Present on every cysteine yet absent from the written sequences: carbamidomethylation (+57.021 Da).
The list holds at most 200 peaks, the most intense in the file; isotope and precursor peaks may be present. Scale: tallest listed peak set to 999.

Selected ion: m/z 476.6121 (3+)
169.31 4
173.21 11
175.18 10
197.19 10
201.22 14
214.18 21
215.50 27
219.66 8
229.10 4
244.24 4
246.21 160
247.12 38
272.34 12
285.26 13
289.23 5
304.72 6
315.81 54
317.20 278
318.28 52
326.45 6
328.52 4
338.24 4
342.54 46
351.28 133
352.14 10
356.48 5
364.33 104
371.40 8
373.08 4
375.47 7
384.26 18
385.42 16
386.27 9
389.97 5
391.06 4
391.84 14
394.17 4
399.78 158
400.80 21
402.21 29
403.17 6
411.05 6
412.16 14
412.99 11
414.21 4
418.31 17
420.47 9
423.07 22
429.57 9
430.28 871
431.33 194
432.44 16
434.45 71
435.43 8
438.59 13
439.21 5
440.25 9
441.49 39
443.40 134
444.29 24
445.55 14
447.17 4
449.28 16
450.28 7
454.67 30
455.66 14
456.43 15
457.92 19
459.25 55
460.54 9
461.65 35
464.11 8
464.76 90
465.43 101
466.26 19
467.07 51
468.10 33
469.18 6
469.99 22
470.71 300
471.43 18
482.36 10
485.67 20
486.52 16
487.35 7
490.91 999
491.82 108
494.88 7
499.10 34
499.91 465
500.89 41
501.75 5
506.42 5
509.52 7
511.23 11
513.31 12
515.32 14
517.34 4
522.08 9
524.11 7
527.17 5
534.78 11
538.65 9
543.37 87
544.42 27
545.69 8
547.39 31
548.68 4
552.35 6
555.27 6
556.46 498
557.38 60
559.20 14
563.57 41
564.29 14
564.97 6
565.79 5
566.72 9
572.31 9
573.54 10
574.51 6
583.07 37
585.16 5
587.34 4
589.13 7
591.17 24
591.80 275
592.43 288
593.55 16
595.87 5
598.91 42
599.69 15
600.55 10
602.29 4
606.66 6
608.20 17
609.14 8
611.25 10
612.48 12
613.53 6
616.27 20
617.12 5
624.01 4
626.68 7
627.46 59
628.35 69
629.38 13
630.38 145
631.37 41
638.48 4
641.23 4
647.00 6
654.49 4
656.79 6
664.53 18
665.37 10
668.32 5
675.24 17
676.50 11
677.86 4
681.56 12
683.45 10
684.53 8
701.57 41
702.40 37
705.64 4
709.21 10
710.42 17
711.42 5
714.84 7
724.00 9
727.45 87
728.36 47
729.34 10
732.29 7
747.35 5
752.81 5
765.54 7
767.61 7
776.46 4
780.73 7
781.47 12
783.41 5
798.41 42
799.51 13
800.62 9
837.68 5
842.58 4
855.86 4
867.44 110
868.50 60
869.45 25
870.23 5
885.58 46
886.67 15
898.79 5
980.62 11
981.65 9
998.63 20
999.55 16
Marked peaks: b10-18(2+) 490.91; y4 430.28; b11(2+) 556.46; b10(2+) 499.91; precursor-18(3+) 470.71; y3 317.20; b12(2+) 591.80; y4 13C 431.33; y2 246.21; b8(2+) 399.78; y6 630.38; b9(2+) 443.40; y7(2+) 351.28; b9-18 867.44; b7(2+) 364.33; y5 543.37; b7 727.45; b6 628.35; b13(2+) 627.46; y6(2+) 315.81; b7 13C 728.36; b9 885.58; b8 798.41; y6 13C 631.37; y7 701.57; y5 13C 544.42; b2 214.18; b9 13C 886.67; b8 13C 799.51; b6 13C 629.38
Suggested sequence: VNATELVASIIAAR
Reliability: 99%
Elemental formula: C62H110N18O20 | Calculated mass: 1426.8144 Da | Precursor error: +0.1 ppm | Share of listed intensity explained: 66% | Backbone bonds with an ion: 9 of 13 | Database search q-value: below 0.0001

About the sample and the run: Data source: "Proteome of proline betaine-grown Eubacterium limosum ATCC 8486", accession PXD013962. The sample was obtained from Eubacterium limosum. Experimental condition: strain: ATCC 8486; material: cells; medium: defined medium with 50 mM proline betaine; treatment: growth substrate proline betaine. The proteins had been digested by trypsin. MS used: Orbitrap Fusion. The fragment scans are low resolution (about ±0.5 m/z).